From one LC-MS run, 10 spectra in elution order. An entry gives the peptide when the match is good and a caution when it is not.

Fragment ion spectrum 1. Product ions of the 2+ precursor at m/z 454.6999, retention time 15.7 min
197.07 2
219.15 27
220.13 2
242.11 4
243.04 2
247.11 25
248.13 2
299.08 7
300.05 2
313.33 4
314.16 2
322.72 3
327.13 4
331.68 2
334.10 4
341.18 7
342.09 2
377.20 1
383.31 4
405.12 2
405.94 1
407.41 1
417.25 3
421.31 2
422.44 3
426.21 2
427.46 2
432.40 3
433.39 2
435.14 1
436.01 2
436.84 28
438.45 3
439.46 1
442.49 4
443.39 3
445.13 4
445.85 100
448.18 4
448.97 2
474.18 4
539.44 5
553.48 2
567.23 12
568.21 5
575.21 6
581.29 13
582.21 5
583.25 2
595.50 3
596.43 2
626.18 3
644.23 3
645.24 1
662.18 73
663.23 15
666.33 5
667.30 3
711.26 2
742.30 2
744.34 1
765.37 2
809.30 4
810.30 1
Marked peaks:
- 314.16: y3
- 474.18: y4
- 575.21: y5
- 662.18: y6
- 809.30: y7
- 247.11: b2
- 334.10: b3
- 666.33: b6
- 644.23: y6-H2O
- 417.25: b4-H2O
- 219.15: a2
- 567.23: a5
- 445.85: p-H2O++
- 645.24: y6-H2O iso1
- 663.23: y6 iso1
- 667.30: b6 iso1
- 810.30: y7 iso1
Proposed peptide: VFSTC[+57.0215]ASH 90%
Monoisotopic mass: 907.3858 Da

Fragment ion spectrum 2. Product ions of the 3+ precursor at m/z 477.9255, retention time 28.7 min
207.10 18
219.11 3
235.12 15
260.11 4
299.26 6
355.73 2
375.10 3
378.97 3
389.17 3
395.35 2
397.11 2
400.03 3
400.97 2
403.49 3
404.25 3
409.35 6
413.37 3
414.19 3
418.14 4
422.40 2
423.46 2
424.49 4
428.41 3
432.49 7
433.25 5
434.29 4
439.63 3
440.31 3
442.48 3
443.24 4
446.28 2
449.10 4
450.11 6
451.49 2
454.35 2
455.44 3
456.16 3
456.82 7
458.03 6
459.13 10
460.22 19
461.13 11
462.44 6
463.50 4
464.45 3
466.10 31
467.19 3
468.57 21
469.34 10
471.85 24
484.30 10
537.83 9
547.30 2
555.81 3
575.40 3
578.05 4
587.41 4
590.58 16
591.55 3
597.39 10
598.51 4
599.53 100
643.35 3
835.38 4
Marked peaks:
- 260.11: y2
- 484.30: y4
- 597.39: y5
- 355.73: y6++
- 555.81: y10++
- 599.53: y11++
- 235.12: b2
- 835.38: b8
- 590.58: y11-H2O++
- 207.10: a2
- 471.85: p-H2O+++
- 598.51: y5 iso1
Proposed peptide: SFSQKGSLISHQL 99%
Monoisotopic mass: 1430.7518 Da; Peptide ends: one end was not made by the enzyme

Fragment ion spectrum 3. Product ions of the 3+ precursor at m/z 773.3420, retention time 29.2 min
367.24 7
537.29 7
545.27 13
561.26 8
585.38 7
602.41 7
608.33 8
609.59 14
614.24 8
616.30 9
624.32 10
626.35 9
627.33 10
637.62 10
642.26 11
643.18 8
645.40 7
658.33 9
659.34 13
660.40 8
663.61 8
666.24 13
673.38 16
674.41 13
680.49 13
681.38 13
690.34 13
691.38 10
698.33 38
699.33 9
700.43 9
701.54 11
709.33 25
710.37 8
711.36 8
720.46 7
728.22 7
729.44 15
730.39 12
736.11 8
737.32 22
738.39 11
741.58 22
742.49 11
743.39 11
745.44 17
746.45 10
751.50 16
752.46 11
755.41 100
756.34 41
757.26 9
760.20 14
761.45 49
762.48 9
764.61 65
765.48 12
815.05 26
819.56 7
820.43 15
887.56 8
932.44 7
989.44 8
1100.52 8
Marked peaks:
- 545.27: y5
- 616.30: y6
- 673.38: y7
- 932.44: y10
- 989.44: y11
- 815.05: y18++
- 561.26: b6
- 690.34: b7
- 761.45: b8
- 1100.52: b11
- 608.33: b12++
- 887.56: b20++
- 762.48: b8 iso1
Proposed peptide: MAEGTAEAPLEN[+0.9840]GGGGDSGAGALER 95%
Monoisotopic mass: 2317.0128 Da

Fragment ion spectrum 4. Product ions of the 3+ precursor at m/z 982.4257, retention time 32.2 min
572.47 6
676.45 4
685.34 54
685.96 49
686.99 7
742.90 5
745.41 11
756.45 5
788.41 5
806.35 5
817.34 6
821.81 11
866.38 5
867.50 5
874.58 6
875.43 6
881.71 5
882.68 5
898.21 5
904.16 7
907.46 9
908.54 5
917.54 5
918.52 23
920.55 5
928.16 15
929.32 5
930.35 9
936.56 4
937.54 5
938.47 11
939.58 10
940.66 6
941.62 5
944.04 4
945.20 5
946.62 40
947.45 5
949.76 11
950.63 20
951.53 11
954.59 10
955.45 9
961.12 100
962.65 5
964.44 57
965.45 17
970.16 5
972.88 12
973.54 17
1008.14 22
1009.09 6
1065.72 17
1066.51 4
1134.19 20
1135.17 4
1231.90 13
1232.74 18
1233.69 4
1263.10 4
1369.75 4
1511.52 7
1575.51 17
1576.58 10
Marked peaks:
- 745.41: y7
- 874.58: y8
- 572.47: y10++
- 1369.75: y12
- 685.34: y12++
- 742.90: y13++
- 928.16: y16++
- 1008.14: y17++
- 1065.72: y18++
- 1134.19: y19++
- 1231.90: y21++
- 821.81: y21+++
- 930.35: b8
- 1575.51: b13
- 788.41: b13++
- 1263.10: b21++
- 1576.58: b13 iso1
Proposed peptide: M[+15.9949]SSC[+57.0215]PVHDC[+57.0215]PSWDPERLEPVETGSR via the M+1 peak 90%
Monoisotopic mass: 2943.2586 Da

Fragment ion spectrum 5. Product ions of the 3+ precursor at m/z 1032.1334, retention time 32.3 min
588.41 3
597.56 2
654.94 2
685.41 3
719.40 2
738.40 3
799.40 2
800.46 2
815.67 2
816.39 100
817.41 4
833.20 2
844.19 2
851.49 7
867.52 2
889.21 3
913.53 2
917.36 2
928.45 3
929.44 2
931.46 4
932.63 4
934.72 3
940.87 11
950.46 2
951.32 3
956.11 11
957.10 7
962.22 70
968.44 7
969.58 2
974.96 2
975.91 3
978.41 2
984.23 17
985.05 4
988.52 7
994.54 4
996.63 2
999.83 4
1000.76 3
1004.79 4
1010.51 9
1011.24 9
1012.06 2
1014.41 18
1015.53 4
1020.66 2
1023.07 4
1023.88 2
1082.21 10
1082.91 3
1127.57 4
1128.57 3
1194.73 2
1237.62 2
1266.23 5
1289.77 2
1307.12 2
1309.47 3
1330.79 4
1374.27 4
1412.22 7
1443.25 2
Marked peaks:
- 685.41: y5
- 928.45: y7
- 1309.47: y10
- 984.23: y16++
- 1082.21: y18++
- 1237.62: y20++
- 1266.23: y21++
- 1374.27: y23++
- 962.22: y24+++
- 931.46: b8
- 1127.57: b10
- 800.46: b14++
- 1412.22: b24++
- 956.11: y24-H2O+++
- 1010.51: b9-H2O
- 929.44: y7 iso1
- 1128.57: b10 iso1
Proposed peptide: LPHSEGYM[+15.9949]PVPNFNSVDQ[+0.9840]HENSYYPR 45% / LPHSEGYM[+15.9949]PVPNFNSVDQHEN[+0.9840]SYYPR 20% / LPHSEGYM[+15.9949]PVPN[+0.9840]FNSVDQHENSYYPR 5% / LPHSEGYM[+15.9949]PVPNFN[+0.9840]SVDQHENSYYPR 5%
The doubt is over which residue is modified.

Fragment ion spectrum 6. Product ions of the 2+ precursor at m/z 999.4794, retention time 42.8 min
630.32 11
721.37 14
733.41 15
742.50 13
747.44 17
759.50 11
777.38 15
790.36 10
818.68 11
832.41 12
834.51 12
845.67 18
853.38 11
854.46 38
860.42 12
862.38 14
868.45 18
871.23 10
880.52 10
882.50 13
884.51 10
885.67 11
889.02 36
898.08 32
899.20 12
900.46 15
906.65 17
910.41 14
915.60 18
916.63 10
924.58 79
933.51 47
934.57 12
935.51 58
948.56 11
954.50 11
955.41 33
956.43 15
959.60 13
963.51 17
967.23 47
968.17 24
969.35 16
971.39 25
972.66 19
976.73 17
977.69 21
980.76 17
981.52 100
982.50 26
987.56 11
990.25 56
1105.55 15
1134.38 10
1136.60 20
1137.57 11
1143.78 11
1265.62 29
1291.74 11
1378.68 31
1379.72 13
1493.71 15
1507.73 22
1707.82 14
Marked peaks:
- 733.41: y7
- 862.38: y8
- 721.37: b6
- 1136.60: b10
- 1265.62: b11
- 1378.68: b12
- 1507.73: b13
- 1707.82: b15
- 854.46: b15++
- 898.08: b16++
- 933.51: b17++
- 790.36: b7-H2O
- 1137.57: b10 iso1
- 1379.72: b12 iso1
Proposed peptide: DVQHLQSSLQELEEASAN 90%
Monoisotopic mass: 1996.9338 Da; Peptide ends: one end was not made by the enzyme

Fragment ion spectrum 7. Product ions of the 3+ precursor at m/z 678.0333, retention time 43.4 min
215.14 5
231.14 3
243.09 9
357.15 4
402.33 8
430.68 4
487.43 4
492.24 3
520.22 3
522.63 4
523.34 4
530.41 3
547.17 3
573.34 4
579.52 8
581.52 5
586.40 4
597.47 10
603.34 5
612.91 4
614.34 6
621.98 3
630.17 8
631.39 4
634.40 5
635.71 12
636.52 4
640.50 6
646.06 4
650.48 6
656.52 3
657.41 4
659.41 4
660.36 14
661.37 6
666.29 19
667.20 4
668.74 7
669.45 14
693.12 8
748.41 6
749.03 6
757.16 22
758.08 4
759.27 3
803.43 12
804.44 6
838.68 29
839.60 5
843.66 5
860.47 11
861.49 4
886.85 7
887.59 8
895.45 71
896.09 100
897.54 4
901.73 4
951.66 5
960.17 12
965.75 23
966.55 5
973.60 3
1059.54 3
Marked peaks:
- 231.14: y2
- 803.43: y7
- 860.47: y8
- 973.60: y9
- 487.43: y9++
- 579.52: y11++
- 635.71: y12++
- 693.12: y13++
- 757.16: y14++
- 838.68: y15++
- 895.45: y16++
- 597.47: y16+++
- 960.17: y17++
- 243.09: b2
- 357.15: b3
- 520.22: b4
- 1059.54: b9
- 901.73: b16++
- 215.14: a2
- 804.44: y7 iso1
- 861.49: y8 iso1
Proposed peptide: LENYQNLLALGPPLHKPD 99%
Monoisotopic mass: 2031.0789 Da; Peptide ends: one end was not made by the enzyme

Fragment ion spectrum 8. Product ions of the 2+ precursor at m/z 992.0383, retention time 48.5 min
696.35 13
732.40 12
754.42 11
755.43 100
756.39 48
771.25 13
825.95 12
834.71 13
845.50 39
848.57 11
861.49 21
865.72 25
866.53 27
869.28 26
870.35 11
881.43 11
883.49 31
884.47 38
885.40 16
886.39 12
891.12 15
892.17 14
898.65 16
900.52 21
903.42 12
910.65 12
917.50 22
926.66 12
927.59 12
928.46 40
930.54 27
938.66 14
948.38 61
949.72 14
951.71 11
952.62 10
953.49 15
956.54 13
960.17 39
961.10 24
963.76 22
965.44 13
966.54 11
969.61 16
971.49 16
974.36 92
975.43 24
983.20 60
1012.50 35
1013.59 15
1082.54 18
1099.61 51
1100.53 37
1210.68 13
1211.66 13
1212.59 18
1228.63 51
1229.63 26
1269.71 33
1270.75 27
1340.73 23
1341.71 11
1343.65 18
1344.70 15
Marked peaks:
- 755.43: y6
- 883.49: y7
- 1012.50: y8
- 1099.61: y9
- 1212.59: y10
- 1269.71: y11
- 1340.73: y12
- 884.47: b9
- 971.49: b10
- 1228.63: b12
- 696.35: b7-H2O
- 866.53: b9-H2O
- 953.49: b10-H2O
- 1210.68: b12-H2O
- 1082.54: b11-H2O or y9-NH3
- 983.20: p-H2O++
- 756.39: y6 iso1
- 885.40: b9 iso1
- 1013.59: y8 iso1
- 1229.63: b12 iso1
- 1270.75: y11 iso1
- 1341.71: y12 iso1
Proposed peptide: VTESILAGLSEQPELQLR 90%
Monoisotopic mass: 1982.0684 Da; Peptide ends: one end was not made by the enzyme

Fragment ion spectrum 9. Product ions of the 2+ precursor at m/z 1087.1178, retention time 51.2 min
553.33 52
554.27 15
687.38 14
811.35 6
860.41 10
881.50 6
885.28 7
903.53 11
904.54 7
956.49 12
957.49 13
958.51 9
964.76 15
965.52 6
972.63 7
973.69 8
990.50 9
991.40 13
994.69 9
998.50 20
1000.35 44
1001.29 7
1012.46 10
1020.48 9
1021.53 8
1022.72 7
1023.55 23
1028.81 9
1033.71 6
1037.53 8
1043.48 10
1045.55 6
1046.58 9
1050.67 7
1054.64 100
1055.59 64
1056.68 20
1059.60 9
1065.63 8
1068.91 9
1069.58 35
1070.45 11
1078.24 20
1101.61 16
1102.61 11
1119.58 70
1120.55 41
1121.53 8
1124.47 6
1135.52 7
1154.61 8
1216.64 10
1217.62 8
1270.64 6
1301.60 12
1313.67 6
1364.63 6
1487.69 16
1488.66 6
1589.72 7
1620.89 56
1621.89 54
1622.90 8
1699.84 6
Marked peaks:
- 553.33: y6
- 860.41: y9
- 957.49: y10
- 1054.64: y11
- 1270.64: y13
- 903.53: b9
- 990.50: b10
- 1119.58: b11
- 1216.64: b12
- 1313.67: b13
- 1620.89: b16
- 964.76: b19++
- 1000.35: b20++
- 1028.81: b21++
- 972.63: b10-H2O
- 1101.61: b11-H2O
- 1699.84: b17-H2O
- 1078.24: p-H2O++
- 554.27: y6 iso1
- 904.54: b9 iso1
- 958.51: y10 iso1
- 1055.59: y11 iso1
- 1120.55: b11 iso1
- 1217.62: b12 iso1
- 1621.89: b16 iso1
Proposed peptide: ILIHGLQGASEPPPPLPPLAGV 90%
Monoisotopic mass: 2172.2307 Da; Peptide ends: one end was not made by the enzyme

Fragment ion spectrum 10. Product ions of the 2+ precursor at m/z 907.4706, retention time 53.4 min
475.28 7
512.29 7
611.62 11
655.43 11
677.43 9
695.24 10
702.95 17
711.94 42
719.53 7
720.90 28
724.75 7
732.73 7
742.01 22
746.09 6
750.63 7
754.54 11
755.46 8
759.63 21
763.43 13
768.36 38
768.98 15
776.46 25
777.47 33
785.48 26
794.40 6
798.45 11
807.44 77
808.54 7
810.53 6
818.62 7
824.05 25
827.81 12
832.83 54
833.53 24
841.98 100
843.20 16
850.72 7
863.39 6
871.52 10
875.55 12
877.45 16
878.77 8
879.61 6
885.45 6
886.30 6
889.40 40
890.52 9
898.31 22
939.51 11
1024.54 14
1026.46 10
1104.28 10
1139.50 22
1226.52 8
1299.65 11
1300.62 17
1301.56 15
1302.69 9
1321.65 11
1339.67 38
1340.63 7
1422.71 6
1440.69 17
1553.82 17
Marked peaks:
- 475.28: y4
- 807.44: y14++
- 877.45: b8
- 1024.54: b9
- 1139.50: b10
- 1226.52: b11
- 1339.67: b12
- 1440.69: b13
- 720.90: b13++
- 1553.82: b14
- 777.47: b14++
- 798.45: y14-H2O++
- 1321.65: b12-H2O
- 1422.71: b13-H2O
- 512.29: a5
- 841.98: b15++ or y15-H2O++
- 898.31: p-H2O++
- 1340.63: b12 iso1
Proposed peptide: LSPNQSHLFDSLTLEL 99%
Monoisotopic mass: 1812.9258 Da; Peptide ends: one end was not made by the enzyme

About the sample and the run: Recorded for this sample: run type: standard; material: synthetic tryptic peptide pool. Peptides were fragmented with CID and the spectra were recorded on Orbitrap Fusion ETD. Fragments were measured at unit resolution, so match them within 0.5 m/z. The peptides are synthetic standards.